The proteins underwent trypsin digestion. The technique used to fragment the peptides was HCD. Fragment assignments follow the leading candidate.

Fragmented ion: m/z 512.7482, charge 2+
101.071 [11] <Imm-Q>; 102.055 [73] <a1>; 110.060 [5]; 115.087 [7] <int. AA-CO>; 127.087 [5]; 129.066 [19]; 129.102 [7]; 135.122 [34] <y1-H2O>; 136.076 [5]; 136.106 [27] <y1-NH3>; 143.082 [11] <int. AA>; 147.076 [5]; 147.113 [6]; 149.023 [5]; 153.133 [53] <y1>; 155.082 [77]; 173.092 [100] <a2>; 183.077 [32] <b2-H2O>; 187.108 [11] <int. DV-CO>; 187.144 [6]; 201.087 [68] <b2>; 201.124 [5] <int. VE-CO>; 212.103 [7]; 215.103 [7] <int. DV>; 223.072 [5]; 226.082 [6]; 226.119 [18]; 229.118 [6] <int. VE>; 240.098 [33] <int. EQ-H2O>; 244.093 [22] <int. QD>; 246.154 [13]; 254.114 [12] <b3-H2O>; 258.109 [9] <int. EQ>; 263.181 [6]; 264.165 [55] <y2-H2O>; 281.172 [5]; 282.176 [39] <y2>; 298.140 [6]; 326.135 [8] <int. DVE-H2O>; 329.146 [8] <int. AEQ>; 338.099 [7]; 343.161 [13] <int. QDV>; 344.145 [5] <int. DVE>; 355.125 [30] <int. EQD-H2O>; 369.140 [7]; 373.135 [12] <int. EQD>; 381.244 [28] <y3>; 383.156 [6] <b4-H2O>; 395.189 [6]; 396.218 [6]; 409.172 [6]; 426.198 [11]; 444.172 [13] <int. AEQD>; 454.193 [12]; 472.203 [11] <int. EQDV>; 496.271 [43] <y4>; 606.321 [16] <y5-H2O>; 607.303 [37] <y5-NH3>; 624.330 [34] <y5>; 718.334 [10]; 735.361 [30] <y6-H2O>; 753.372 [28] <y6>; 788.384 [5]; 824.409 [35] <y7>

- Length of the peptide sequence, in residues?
  The peptide has 9 residues.

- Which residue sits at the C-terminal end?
  Lysine, K.

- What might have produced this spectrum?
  {"EAAEQDVEK(+6.02)": "99%"}